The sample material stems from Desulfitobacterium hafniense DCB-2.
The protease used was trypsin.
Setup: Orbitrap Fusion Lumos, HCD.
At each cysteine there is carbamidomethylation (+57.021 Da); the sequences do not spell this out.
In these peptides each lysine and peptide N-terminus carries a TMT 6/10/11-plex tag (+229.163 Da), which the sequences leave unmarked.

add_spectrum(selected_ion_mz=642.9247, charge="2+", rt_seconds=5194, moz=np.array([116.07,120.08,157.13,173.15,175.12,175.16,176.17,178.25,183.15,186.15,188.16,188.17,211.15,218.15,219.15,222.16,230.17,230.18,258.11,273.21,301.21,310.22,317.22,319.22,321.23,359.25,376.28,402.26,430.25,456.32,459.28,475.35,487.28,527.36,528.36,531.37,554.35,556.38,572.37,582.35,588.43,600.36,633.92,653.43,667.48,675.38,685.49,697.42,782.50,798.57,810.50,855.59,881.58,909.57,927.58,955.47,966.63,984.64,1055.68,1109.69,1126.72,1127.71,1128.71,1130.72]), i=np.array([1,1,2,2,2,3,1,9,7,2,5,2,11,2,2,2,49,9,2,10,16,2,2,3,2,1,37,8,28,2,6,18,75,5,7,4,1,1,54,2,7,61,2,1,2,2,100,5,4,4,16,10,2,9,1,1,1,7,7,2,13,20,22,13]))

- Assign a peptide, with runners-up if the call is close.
  #1 AEGIPLVK, probability 99%

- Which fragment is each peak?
  183.15 -> int. IP-CO, 211.15 -> int. IP, 230.17 -> intact tag, 273.21 -> a1, 301.21 -> b1, 310.22 -> int. PLV, 359.25 -> y1-NH3, 376.28 -> y1, 402.26 -> a2, 430.25 -> b2, 459.28 -> a3, 475.35 -> y2, 487.28 -> b3, 572.37 -> a4, 582.35 -> b4-H2O, 588.43 -> y3, 600.36 -> b4, 633.92 -> prec-H2O²⁺, 667.48 -> y4-H2O, 685.49 -> y4, 697.42 -> b5, 782.50 -> a6, 798.57 -> y5, 810.50 -> b6, 855.59 -> y6, 881.58 -> a7, 909.57 -> b7, 966.63 -> y7-H2O, 984.64 -> y7

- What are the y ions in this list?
  y1, y2, y3, y4, y5, y6 and y7.

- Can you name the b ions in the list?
  b1, b2, b3, b4, b5, b6 and b7.